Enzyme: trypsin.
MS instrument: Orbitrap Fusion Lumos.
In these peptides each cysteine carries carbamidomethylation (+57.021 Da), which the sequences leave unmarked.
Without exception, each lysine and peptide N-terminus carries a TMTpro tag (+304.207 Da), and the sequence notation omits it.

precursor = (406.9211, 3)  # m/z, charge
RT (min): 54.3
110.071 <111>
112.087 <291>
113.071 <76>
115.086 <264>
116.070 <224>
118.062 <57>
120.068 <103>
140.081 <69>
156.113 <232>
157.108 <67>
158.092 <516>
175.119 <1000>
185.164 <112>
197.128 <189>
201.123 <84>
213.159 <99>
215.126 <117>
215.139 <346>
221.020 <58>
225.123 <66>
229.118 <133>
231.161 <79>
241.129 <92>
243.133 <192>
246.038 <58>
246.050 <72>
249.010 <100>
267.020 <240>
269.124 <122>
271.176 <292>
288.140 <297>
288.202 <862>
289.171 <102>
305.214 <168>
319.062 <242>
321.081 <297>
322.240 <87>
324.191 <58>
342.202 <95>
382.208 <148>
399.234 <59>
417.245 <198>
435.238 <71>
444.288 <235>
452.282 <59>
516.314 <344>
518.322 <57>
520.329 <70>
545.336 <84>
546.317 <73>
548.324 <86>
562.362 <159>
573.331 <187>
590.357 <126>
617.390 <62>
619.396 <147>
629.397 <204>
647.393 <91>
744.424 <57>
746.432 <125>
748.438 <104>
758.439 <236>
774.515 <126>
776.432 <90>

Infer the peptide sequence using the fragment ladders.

With a charge of 3+, the precursor at m/z 406.9211 amounts to 1217.741 Da as a neutral molecule.

y series from the C-terminal end, starting value H2O + H+ (19.018):
y1 175.119: +156.101 = R
y2 288.202: +113.083 = L/I
y3 417.245: +129.043 = E
y4 516.314: +99.069 = V
y5 629.397: +113.083 = L/I
y6 758.439: +129.042 = E
Step from the final y ion to the whole peptide (MH+): 460.31 = R with the terminal +304.21

The matched sequence, RELVELR, has a theoretical mass of 1217.742 Da. These steps cannot tell L from I.

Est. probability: 99%
Annotated peaks:
y1 175.119
y2 288.202
y1-NH3 158.092
y4 516.314
y2-NH3 271.176
R-NH3 immonium 112.087
y6 758.439
y5 629.397
y3 417.245
b2-NH3 573.331
whole tag 305.214
a2 562.362
b2 590.357
internal-ELV 342.202
b1^2 231.161
y1-H2O 157.108
y3-H2O 399.234
internal-ELV-H2O 324.191